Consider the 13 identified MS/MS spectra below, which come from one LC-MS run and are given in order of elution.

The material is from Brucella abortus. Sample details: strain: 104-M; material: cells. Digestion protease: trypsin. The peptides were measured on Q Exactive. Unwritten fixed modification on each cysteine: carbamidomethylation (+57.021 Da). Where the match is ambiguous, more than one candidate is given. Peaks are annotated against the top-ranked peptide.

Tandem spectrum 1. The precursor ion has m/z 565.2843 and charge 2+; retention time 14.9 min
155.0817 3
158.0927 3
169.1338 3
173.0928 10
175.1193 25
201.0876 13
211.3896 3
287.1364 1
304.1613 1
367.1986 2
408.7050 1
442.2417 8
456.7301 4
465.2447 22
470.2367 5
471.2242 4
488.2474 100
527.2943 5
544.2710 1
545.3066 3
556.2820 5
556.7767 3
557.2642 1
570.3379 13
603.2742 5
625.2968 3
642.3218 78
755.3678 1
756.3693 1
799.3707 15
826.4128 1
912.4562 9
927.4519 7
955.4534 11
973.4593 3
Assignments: 175.1193: y1; 304.1613: y2; 488.2474: y4; 603.2742: y5; 408.7050: y7²⁺; 465.2447: y8²⁺; 201.0876: b2; 527.2943: b5; 642.3218: b6; 826.4128: b8; 955.4534: b9; 158.0927: y1-NH3; 287.1364: y2-NH3; 470.2367: y4-H2O; 471.2242: y4-NH3; 799.3707: y7-NH3; 912.4562: y8-NH3; 456.7301: y8-NH3²⁺; 625.2968: b6-NH3; 173.0928: a2; 927.4519: a9; 556.2820: parent-H2O²⁺; 556.7767: parent-NH3²⁺; 442.2417: int(IGRD)
Call: AEIGRDPSER [0.99]

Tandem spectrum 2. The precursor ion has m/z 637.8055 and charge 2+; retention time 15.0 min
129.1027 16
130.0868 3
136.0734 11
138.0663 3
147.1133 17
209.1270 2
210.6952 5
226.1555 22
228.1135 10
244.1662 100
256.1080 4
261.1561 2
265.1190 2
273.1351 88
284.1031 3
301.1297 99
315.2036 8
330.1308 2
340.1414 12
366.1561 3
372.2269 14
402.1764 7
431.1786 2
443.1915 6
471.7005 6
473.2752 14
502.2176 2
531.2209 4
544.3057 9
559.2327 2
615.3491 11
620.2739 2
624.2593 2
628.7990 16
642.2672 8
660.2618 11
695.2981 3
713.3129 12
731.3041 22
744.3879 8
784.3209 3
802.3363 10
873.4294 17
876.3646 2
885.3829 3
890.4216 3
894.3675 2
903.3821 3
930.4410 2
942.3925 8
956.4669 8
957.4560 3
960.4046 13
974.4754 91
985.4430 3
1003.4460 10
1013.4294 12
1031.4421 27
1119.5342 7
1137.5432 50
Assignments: 147.1133: y1; 244.1662: y2; 315.2036: y3; 372.2269: y4; 473.2752: y5; 544.3057: y6; 615.3491: y7; 744.3879: y8; 873.4294: y9; 974.4754: y10; 1137.5432: y11; 301.1297: b2; 402.1764: b3; 531.2209: b4; 660.2618: b5; 731.3041: b6; 366.1561: b6²⁺; 802.3363: b7; 903.3821: b8; 960.4046: b9; 1031.4421: b10; 129.1027: y1-H2O; 130.0868: y1-NH3; 226.1555: y2-H2O; 956.4669: y10-H2O; 957.4560: y10-NH3; 1119.5342: y11-H2O; 784.3209: b7-H2O; 885.3829: b8-H2O; 443.1915: b8-H2O²⁺; 942.3925: b9-H2O; 471.7005: b9-H2O²⁺; 1013.4294: b10-H2O; 273.1351: a2; 1003.4460: a10; 628.7990: parent-H2O²⁺; 265.1190: int(YT); 330.1308: int(EEA); 431.1786: int(TEEA); 136.0734: Y immonium
Call: HYTEEAATGAPK [0.99]

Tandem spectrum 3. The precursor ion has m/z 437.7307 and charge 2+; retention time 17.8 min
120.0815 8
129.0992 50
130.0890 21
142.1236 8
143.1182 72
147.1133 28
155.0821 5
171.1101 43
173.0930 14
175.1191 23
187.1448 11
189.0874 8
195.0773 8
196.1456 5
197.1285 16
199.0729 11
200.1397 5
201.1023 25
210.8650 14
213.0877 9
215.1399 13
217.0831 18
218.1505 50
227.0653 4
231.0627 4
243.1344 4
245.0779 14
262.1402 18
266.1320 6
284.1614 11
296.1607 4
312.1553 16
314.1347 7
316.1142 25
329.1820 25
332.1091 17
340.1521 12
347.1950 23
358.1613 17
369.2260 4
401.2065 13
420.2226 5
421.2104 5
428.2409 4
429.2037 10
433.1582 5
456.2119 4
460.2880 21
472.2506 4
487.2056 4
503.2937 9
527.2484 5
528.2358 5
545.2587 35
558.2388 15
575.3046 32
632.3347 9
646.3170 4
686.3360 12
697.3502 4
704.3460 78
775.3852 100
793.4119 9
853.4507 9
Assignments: 147.1133: y1; 218.1505: y2; 347.1950: y3; 575.3046: y5; 704.3460: y6; 775.3852: y7; 200.1397: y2-H2O; 329.1820: y3-H2O; 686.3360: y6-H2O; 143.1182: a2; 215.1399: int(IE-CO); 217.0831: int(ED-CO); 227.0653: int(ED-H2O); 243.1344: int(IE); 245.0779: int(ED); 316.1142: int(AED); 340.1521: int(EDI-H2O); 358.1613: int(EDI); 487.2056: int(EDIE)
Call: VAEDIEAK [0.99]

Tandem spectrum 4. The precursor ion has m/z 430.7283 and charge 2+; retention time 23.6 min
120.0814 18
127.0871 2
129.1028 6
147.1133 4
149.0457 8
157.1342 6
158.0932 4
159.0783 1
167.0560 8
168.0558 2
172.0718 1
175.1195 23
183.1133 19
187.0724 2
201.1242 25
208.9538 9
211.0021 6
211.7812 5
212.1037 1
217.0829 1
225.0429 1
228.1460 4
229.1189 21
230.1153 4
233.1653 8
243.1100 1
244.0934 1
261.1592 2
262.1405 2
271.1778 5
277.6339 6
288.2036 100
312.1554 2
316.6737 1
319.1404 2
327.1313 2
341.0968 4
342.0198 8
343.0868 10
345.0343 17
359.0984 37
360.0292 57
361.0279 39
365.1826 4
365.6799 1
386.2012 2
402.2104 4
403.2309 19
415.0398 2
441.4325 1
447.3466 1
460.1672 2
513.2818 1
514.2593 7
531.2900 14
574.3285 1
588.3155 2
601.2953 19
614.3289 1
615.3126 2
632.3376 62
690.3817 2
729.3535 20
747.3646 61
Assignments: 175.1195: y1; 288.2036: y2; 403.2309: y3; 531.2900: y4; 632.3376: y5; 316.6737: y5²⁺; 747.3646: y6; 229.1189: b2; 158.0932: y1-NH3; 271.1778: y2-NH3; 386.2012: y3-NH3; 513.2818: y4-H2O; 514.2593: y4-NH3; 614.3289: y5-H2O; 615.3126: y5-NH3; 729.3535: y6-H2O; 365.1826: y6-H2O²⁺; 312.1554: b3-H2O; 201.1242: a2; 212.1037: int(TQ-H2O); 217.0829: int(DT); 230.1153: int(TQ); 244.0934: int(QD); 460.1672: int(DTQD)
Call: LDTQDIR [0.99]

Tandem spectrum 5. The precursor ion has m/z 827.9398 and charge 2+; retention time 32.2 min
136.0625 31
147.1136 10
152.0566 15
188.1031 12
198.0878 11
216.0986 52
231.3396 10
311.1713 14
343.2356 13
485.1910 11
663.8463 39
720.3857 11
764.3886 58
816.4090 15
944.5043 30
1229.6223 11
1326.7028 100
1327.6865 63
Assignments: 147.1136: y1; 343.2356: y3; 816.4090: y8; 944.5043: y9; 1229.6223: y12; 1326.7028: y13; 663.8463: y13²⁺; 720.3857: y14²⁺; 216.0986: b2; 198.0878: b2-H2O; 311.1713: b3-H2O; 188.1031: a2
Call: NTLPDAVKGEGETPVK [0.90]

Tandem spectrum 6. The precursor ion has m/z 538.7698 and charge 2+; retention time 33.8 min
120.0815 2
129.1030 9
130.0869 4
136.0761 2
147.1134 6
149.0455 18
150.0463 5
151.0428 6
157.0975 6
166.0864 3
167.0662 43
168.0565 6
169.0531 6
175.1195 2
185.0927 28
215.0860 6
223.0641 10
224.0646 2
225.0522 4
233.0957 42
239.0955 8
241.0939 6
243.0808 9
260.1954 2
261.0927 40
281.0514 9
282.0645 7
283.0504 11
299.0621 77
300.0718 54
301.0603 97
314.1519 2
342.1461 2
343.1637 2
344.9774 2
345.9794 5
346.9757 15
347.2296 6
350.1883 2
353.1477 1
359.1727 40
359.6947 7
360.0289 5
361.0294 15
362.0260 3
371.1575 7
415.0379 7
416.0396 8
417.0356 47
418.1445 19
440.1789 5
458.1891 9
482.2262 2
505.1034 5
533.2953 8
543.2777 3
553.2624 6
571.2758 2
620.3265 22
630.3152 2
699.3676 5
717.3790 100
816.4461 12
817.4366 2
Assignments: 147.1134: y1; 260.1954: y2; 347.2296: y3; 533.2953: y5; 620.3265: y6; 717.3790: y7; 816.4461: y8; 261.0927: b2; 129.1030: y1-H2O; 130.0869: y1-NH3; 699.3676: y7-H2O; 350.1883: y7-H2O²⁺; 243.0808: b2-H2O; 342.1461: b3-H2O; 233.0957: a2; 371.1575: int(PSDA); 458.1891: int(PSDAS); 571.2758: int(PSDASL)
Call: EMVPSDASLK [0.99]

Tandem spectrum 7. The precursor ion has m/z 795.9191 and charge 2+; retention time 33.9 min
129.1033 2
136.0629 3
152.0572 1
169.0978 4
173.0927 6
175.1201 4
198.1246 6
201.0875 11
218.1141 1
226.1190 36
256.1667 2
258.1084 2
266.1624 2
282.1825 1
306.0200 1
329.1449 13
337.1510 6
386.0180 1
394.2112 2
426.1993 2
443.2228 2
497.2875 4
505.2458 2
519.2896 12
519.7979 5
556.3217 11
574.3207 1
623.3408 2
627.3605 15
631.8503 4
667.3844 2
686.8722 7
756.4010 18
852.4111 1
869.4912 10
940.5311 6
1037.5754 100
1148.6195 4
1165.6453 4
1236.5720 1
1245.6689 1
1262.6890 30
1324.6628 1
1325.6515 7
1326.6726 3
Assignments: 175.1201: y1; 556.3217: y6; 627.3605: y7; 756.4010: y8; 869.4912: y9; 940.5311: y10; 1037.5754: y11; 519.2896: y11²⁺; 1165.6453: y12; 1262.6890: y13; 631.8503: y13²⁺; 201.0875: b2; 329.1449: b3; 426.1993: b4; 1148.6195: y12-NH3; 574.3207: y12-H2O²⁺; 1245.6689: y13-NH3; 623.3408: y13-NH3²⁺; 686.8722: y14-H2O²⁺; 173.0927: a2; 169.0978: int(PA); 198.1246: int(QP-CO); 226.1190: int(QP); 258.1084: int(EQ); 282.1825: int(PAI); 394.2112: int(PQPA)
Call: AEQPQPAIEAPAAAAR [0.99]

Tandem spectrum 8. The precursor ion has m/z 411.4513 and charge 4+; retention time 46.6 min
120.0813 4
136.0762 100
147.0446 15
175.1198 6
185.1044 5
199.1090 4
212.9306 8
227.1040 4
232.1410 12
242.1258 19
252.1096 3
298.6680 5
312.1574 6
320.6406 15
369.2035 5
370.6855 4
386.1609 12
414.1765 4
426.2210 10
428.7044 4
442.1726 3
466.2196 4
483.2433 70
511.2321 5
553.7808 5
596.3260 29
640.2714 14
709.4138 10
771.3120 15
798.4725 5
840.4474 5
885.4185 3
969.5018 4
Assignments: 175.1198: y1; 232.1410: y2; 369.2035: y3; 185.1044: y3²⁺; 426.2210: y4; 483.2433: y5; 242.1258: y5²⁺; 596.3260: y6; 298.6680: y6²⁺; 709.4138: y7; 840.4474: y8; 969.5018: y9; 553.7808: y10²⁺; 370.6855: y13⁴⁺; 466.2196: y5-NH3; 199.1090: int(PE-CO); 227.1040: int(PE); 252.1096: int(GGH); 414.1765: int(EFH); 511.2321: int(PEFH); 640.2714: int(PEFHE); 771.3120: int(PEFHEM); 120.0813: F immonium; 136.0762: Y immonium
Call: YPEFHEMLLGGHGR [0.99]

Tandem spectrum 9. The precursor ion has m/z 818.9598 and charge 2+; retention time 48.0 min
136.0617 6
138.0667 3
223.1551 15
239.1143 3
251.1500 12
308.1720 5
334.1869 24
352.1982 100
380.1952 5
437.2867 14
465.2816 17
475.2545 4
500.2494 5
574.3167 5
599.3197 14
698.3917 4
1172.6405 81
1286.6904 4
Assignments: 475.2545: y4; 574.3167: y5; 1172.6405: y11; 352.1982: b3; 465.2816: b4; 334.1869: b3-H2O; 437.2867: a4; 223.1551: int(HI-CO); 239.1143: int(TH); 251.1500: int(HI); 599.3197: int(PTGIMV)
Call: ITHIPTGIMVVQAEK [0.90]

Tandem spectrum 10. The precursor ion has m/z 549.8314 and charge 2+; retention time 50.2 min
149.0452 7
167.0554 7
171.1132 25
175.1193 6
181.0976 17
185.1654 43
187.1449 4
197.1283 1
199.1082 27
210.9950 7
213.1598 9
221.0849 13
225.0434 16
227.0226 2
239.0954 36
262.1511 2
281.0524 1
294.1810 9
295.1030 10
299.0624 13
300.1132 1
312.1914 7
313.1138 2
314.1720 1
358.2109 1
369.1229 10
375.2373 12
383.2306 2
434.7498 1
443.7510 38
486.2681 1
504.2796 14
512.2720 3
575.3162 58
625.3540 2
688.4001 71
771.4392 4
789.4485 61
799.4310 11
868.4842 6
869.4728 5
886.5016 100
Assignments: 175.1193: y1; 262.1511: y2; 375.2373: y3; 504.2796: y4; 575.3162: y5; 688.4001: y6; 789.4485: y7; 886.5016: y8; 443.7510: y8²⁺; 213.1598: b2; 358.2109: y3-NH3; 486.2681: y4-H2O; 771.4392: y7-H2O; 868.4842: y8-H2O; 869.4728: y8-NH3; 434.7498: y8-H2O²⁺; 185.1654: a2; 171.1132: int(PT-CO); 181.0976: int(PT-H2O); 197.1283: int(VP); 199.1082: int(PT); 294.1810: int(PTI-H2O); 312.1914: int(PTI); 314.1720: int(IAE); 383.2306: int(PTIA); 512.2720: int(PTIAE); 625.3540: int(PTIAEL)
Call: IVPTIAELSR [0.99]

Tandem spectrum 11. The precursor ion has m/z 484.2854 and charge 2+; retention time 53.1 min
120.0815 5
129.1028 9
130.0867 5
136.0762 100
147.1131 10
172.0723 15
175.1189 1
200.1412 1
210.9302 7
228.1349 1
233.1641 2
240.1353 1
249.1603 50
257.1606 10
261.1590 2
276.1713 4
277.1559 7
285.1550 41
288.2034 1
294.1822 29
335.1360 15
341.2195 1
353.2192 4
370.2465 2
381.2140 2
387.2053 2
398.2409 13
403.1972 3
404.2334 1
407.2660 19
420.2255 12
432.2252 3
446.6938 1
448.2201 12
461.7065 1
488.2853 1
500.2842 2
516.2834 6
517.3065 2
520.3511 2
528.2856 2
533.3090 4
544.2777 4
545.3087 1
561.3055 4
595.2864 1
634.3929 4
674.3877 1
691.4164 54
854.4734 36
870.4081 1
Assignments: 147.1131: y1; 294.1822: y2; 407.2660: y3; 520.3511: y4; 634.3929: y5; 691.4164: y6; 854.4734: y7; 277.1559: b2; 448.2201: b4; 561.3055: b5; 674.3877: b6; 129.1028: y1-H2O; 130.0867: y1-NH3; 276.1713: y2-H2O; 544.2777: b5-NH3; 249.1603: a2; 420.2255: a4; 533.3090: a5; 172.0723: int(GN); 200.1412: int(NI-CO); 228.1349: int(NI); 233.1641: int(IF-CO); 261.1590: int(IF); 285.1550: int(GNI); 335.1360: int(YGN); 341.2195: int(NII); 398.2409: int(GNII); 488.2853: int(NIIF); 120.0815: F immonium; 136.0762: Y immonium
Call: LYGNIIFK [0.99]

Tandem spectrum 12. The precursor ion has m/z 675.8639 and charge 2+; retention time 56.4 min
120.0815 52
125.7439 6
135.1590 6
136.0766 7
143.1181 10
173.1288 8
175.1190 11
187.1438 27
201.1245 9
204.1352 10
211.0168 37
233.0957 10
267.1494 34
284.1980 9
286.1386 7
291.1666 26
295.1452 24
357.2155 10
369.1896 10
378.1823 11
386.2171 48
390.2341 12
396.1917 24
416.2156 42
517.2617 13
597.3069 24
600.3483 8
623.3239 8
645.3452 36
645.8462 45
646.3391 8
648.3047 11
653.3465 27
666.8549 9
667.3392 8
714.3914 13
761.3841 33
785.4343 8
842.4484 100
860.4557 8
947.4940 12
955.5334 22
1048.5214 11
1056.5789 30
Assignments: 175.1190: y1; 386.2171: y4; 600.3483: y6; 714.3914: y7; 785.4343: y8; 842.4484: y9; 955.5334: y10; 1056.5789: y11; 295.1452: b2; 396.1917: b3; 369.1896: y4-NH3; 378.1823: b3-H2O; 947.4940: b9-H2O; 267.1494: a2; 666.8549: parent-H2O²⁺; 120.0815: F immonium
Call: FFTIGANTLPGGR [0.99]

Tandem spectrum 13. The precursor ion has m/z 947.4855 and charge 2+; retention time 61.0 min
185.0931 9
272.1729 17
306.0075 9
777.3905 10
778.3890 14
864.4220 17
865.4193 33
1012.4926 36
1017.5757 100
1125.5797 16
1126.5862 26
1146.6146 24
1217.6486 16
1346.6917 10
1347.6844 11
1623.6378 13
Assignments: 1017.5757: y9; 1146.6146: y10; 1217.6486: y11; 1346.6917: y12; 185.0931: int(PS); 1347.6844: y12 13C
Call: TVPSYEAEPVYIDALAR [0.90]